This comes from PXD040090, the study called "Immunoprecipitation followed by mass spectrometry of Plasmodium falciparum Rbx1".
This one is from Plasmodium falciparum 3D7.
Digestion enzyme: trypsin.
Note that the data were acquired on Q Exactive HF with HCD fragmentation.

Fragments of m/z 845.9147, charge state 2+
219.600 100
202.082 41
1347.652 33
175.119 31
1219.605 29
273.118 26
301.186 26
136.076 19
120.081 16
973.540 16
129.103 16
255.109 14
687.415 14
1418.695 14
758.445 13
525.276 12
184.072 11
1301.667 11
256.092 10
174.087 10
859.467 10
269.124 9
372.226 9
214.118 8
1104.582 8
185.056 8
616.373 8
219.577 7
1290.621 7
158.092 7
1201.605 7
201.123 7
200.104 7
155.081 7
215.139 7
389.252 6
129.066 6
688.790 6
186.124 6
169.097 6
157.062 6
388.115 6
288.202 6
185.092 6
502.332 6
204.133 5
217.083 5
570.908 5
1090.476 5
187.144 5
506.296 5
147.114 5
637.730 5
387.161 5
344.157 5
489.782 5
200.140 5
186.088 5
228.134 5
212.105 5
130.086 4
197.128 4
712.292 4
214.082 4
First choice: NSAAGAS[+27.9949]MQSAANITLR (0.90)
Modifications: formylation on S7
Formula: C67H115N23O26S
Calculated monoisotopic mass: 1689.8104 Da
Cleavages seen: 14 of 16
Measured neutral mass: 1689.815 Da
Interpreted peaks:
219.600 100 "unknown"
202.082 41 "b2"
1347.652 33 "y13"
175.119 31 "y1"
1219.605 29 "y11"
273.118 26 "b3"
301.186 26 "unknown"
136.076 19 "unknown"
120.081 16 "unknown"
973.540 16 "y9"
129.103 16 "unknown"
255.109 14 "b3-H2O"
687.415 14 "y6"
1418.695 14 "y14"
758.445 13 "y7"
525.276 12 "unknown"
184.072 11 "b2-H2O"
1301.667 11 "unknown"
256.092 10 "b3-NH3"
174.087 10 "a2"
859.467 10 "unknown"
269.124 9 "unknown"
372.226 9 "y3-NH3"
214.118 8 "unknown"
1104.582 8 "y10"
185.056 8 "b2-NH3"
616.373 8 "y5"
219.577 7 "unknown"
1290.621 7 "y12"
158.092 7 "y1-NH3"
1201.605 7 "y11-H2O"
201.123 7 "unknown"
200.104 7 "int. AAG"
155.081 7 "unknown"
215.139 7 "int. IT"
389.252 6 "y3"
129.066 6 "int. AG"
688.790 6 "unknown"
186.124 6 "unknown"
169.097 6 "unknown"
157.062 6 "unknown"
388.115 6 "unknown"
288.202 6 "y2"
185.092 6 "unknown"
502.332 6 "y4"
204.133 5 "unknown"
217.083 5 "unknown"
570.908 5 "unknown"
1090.476 5 "unknown"
187.144 5 "int. IT-CO"
506.296 5 "unknown"
147.114 5 "unknown"
637.730 5 "unknown"
387.161 5 "unknown"
344.157 5 "b4"
489.782 5 "unknown"
200.140 5 "int. NI-CO"
186.088 5 "int. AN"
228.134 5 "int. NI"
212.105 5 "unknown"
130.086 4 "unknown"
197.128 4 "int. IT-H2O"
712.292 4 "unknown"
214.082 4 "unknown"